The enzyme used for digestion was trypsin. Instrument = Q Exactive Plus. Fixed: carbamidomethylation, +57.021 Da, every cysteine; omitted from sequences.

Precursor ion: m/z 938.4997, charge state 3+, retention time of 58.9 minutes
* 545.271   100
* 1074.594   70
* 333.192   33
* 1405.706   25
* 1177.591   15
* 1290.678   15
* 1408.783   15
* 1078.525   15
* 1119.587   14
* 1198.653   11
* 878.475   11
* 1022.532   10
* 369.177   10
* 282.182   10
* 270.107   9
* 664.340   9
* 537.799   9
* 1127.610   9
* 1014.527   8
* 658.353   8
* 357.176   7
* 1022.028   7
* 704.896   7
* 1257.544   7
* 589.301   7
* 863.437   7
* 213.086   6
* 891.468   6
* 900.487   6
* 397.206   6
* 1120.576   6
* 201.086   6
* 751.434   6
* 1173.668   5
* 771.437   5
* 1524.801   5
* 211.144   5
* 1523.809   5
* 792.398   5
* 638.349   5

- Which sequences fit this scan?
  ASQPGAHTLSGAVIDPIALNELIPDWK
Match confidence: 0.99

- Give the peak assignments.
  m/z 545.27: y4
m/z 333.19: y2
m/z 1405.71: b15
m/z 1177.59: b13
m/z 1290.68: b14
m/z 1408.78: y12
m/z 1078.53: b12
m/z 1198.65: y10
m/z 1022.53: b21++ M+1
m/z 282.18: PIA internal
m/z 270.11: b3-NH3
m/z 1127.61: y9
m/z 1014.53: y8
m/z 658.35: y5
m/z 357.18: LNE internal
m/z 1022.03: b21++
m/z 704.90: y12++
m/z 589.30: b13++
m/z 863.44: b9
m/z 213.09: DP internal
m/z 900.49: y7
m/z 397.21: DPIA internal
m/z 771.44: y6
m/z 1524.80: y13 M+1
m/z 211.14: PI internal
m/z 1523.81: y13
m/z 638.35: PIALNE internal
Likely co-fragmented peptide: AESVPTYSMGNLTYEVPVTLFVENR (3+, m/z 939.46): b2 201.09, y5 664.34, y7 878.48, y9 1074.59, y10 1173.67